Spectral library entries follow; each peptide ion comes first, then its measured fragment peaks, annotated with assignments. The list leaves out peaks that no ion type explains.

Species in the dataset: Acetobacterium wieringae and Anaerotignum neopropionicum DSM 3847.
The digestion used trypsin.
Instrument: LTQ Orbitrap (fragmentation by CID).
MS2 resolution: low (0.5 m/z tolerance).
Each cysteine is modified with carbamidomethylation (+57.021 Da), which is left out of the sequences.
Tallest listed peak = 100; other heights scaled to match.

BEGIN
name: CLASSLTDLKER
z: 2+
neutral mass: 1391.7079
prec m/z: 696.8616
| m/z | RA | ion |
| ----- | ----- | ----- |
| 688.35 | 100 | precursor-H2O++ |
| 1119.63 | 85 | y10 |
| 1048.84 | 82 | y9 |
| 761.49 | 68 | y6 |
| 545.51 | 61 | y4 or b10++ |
| 961.51 | 56 | y8 or b9 |
| 345.15 | 48 | b3 |
| 874.55 | 41 | y7 |
| 560.50 | 30 | y10++ |
| 660.39 | 27 | y5 |
| 246.01 | 26 | a2 |
| 432.35 | 21 | y3 or b4 |
| 848.27 | 16 | b8 |
| 274.10 | 12 | b2 |
| 525.06 | 12 | y9++ |
| 632.30 | 11 | b6 |
| 1120.72 | 10 | y10 iso1 |
| 1101.57 | 9 | y10-H2O |
| 304.30 | 9 | y2 |
| 617.20 | 8 | y11++ |
| 1030.56 | 7 | y9-H2O |
| 762.52 | 6 | y6 iso1 |
| 875.53 | 5 | y7 iso1 |
| 661.38 | 4 | y5 iso1 |
| 519.37 | 4 | b5 |
| 1201.58 | 3 | b11-NH3 |
| 856.52 | 3 | y7-H2O |
END
Estimated confidence: high, 99%

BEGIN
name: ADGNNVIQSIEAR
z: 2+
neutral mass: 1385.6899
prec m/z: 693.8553
| m/z | RA | ion |
| ----- | ----- | ----- |
| 816.55 | 100 | y7 |
| 685.10 | 56 | precursor-H2O++ |
| 575.52 | 51 | y5 |
| 375.18 | 30 | y3 |
| 684.28 | 25 | b7 |
| 571.28 | 25 | b6 |
| 554.22 | 24 | b6-NH3 |
| 667.37 | 22 | b7-NH3 |
| 915.59 | 21 | y8 |
| 553.33 | 20 | b6-H2O |
| 703.41 | 19 | y6 |
| 1029.45 | 17 | y9 |
| 994.42 | 17 | b10-H2O |
| 795.32 | 15 | b8-NH3 |
| 246.15 | 14 | y2 |
| 812.29 | 12 | b8 |
| 488.52 | 11 | y4 |
| 686.43 | 11 | y6-NH3 |
| 455.25 | 10 | b5-NH3 |
| 794.54 | 10 | b8-H2O |
| 1123.68 | 8 | b11-H2O |
| 555.17 | 7 | b6-NH3 iso1 |
| 472.06 | 7 | b5 |
| 817.57 | 6 | y7 iso1 |
END
Estimated confidence: high, 99%

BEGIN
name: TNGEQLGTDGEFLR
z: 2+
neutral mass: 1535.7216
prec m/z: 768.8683
| m/z | RA | ion |
| ----- | ----- | ----- |
| 894.43 | 100 | y8 |
| 759.95 | 53 | precursor-H2O++ |
| 1007.47 | 40 | y9 |
| 837.50 | 24 | y7 |
| 621.40 | 23 | y5 |
| 1135.61 | 21 | y10 |
| 736.40 | 19 | y6 |
| 643.24 | 13 | b6 |
| 625.21 | 13 | b6-H2O |
| 1321.53 | 13 | y12 |
| 435.35 | 13 | y3 |
| 876.47 | 12 | y8-H2O |
| 916.32 | 8 | b9 |
| 1264.71 | 6 | y11 |
| 1102.35 | 6 | b11 |
| 513.19 | 6 | b5-NH3 |
| 512.11 | 5 | b5-H2O |
| 1117.70 | 5 | y10-H2O |
| 1344.48 | 5 | b13-H2O |
| 898.28 | 4 | b9-H2O |
| 989.43 | 4 | y9-H2O |
| 384.29 | 4 | b4-H2O |
| 564.31 | 4 | y4 |
| 1362.60 | 3 | b13 |
| 288.34 | 3 | y2 |
| 530.42 | 3 | b5 |
| 402.27 | 3 | b4 |
| 801.40 | 2 | b8 |
| 633.01 | 2 | y11++ |
| 568.34 | 2 | y10++ |
| 661.49 | 2 | y12++ |
| 838.46 | 2 | y7 iso1 |
END
Estimated confidence: high, 99%